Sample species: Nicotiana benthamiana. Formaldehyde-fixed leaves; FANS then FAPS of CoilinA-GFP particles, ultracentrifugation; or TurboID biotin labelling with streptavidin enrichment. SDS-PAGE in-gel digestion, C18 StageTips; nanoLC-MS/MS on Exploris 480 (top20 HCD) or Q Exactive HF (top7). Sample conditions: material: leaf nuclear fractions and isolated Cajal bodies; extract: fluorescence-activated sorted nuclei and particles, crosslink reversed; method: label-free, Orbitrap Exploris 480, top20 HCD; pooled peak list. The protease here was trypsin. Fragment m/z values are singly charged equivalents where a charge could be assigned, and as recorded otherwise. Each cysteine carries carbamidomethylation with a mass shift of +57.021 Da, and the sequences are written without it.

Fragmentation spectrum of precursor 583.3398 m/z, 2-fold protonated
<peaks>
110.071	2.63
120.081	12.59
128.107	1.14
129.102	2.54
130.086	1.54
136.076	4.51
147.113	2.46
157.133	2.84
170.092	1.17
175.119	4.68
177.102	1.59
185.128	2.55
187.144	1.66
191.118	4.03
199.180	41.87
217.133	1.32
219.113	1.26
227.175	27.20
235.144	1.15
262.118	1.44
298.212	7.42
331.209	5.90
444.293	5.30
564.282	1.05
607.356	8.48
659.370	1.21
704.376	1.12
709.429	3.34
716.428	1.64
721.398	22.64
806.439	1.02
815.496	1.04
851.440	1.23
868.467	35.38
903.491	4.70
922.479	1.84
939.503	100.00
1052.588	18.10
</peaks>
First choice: ILAFNYLGVR
Confidence in the match: 99%
Molecular formula: C56H88N14O13
Precursor mass error: -0.4 ppm
Bond coverage: 8 of 9
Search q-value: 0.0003
Ion assignments: 120.08: immonium F | 136.08: immonium Y | 157.13: LA-CO internal | 175.12: y1 | 185.13: LA internal | 191.12: AF-CO internal | 199.18: a2 | 219.11: AF internal | 227.18: b2 | 262.12: FN internal | 298.21: b3 | 331.21: y3 | 444.29: y4 | 607.36: y5 | 704.38: b6-H2O | 721.40: y6 | 851.44: y7-NH3 | 868.47: y7 | 922.48: y8-NH3 | 939.50: y8 | 1052.59: y9